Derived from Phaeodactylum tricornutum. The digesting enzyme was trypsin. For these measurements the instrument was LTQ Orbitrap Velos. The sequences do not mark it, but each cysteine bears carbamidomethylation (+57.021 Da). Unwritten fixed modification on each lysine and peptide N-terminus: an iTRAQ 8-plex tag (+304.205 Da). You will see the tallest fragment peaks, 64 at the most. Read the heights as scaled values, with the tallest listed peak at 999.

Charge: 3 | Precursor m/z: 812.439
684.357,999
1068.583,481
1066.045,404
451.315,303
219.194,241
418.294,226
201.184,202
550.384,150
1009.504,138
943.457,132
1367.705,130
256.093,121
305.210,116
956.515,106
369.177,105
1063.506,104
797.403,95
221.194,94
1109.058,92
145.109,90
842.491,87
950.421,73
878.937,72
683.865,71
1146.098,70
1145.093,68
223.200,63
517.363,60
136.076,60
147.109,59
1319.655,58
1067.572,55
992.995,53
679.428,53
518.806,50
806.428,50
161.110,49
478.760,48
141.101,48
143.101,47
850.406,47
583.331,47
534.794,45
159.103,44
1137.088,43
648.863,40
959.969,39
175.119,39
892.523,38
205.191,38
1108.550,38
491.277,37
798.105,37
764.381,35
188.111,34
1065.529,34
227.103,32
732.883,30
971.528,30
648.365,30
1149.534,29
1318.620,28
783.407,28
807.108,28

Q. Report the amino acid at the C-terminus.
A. Lysine, symbol K.

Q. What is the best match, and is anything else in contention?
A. IVTFRDESDPEYEVK (0.99)

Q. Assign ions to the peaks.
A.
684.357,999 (b9++)
1068.583,481 (y6)
1066.045,404 (unassigned)
451.315,303 (y1)
219.194,241 (unassigned)
418.294,226 (b1)
201.184,202 (unassigned)
550.384,150 (y2)
1009.504,138 (y14++)
943.457,132 (b13++)
1367.705,130 (b9)
256.093,121 (unassigned)
305.210,116 (tag ion)
956.515,106 (unassigned)
369.177,105 (unassigned)
1063.506,104 (unassigned)
797.403,95 (b11++)
221.194,94 (unassigned)
1109.058,92 (unassigned)
145.109,90 (unassigned)
842.491,87 (y4)
950.421,73 (unassigned)
878.937,72 (b12++)
683.865,71 (unassigned)
1146.098,70 (unassigned)
1145.093,68 (unassigned)
223.200,63 (unassigned)
517.363,60 (b2)
136.076,60 (immonium Y)
147.109,59 (unassigned)
1319.655,58 (unassigned)
1067.572,55 (unassigned)
992.995,53 (b14++)
679.428,53 (y3)
518.806,50 (b6++)
806.428,50 (precursor-H2O+++)
161.110,49 (unassigned)
478.760,48 (unassigned)
141.101,48 (unassigned)
143.101,47 (unassigned)
850.406,47 (unassigned)
583.331,47 (b7++)
534.794,45 (y6++)
159.103,44 (unassigned)
1137.088,43 (unassigned)
648.863,40 (unassigned)
959.969,39 (y13++)
175.119,39 (unassigned)
892.523,38 (unassigned)
205.191,38 (unassigned)
1108.550,38 (unassigned)
491.277,37 (unassigned)
798.105,37 (unassigned)
764.381,35 (unassigned)
188.111,34 (unassigned)
1065.529,34 (unassigned)
227.103,32 (internal PE)
732.883,30 (b10++)
971.528,30 (y5)
648.365,30 (unassigned)
1149.534,29 (unassigned)
1318.620,28 (unassigned)
783.407,28 (unassigned)
807.108,28 (unassigned)

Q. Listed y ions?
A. y1, y2, y3, y4, y5, y6, y13 and y14.

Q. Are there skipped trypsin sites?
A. Cleavage did not occur after R5; the total is 1.

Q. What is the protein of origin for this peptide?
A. Pentacotripeptide-repeat region of PRORP domain-containing protein (PTTT1_LOCUS33289, A0A8J9X487), residues 7 to 21.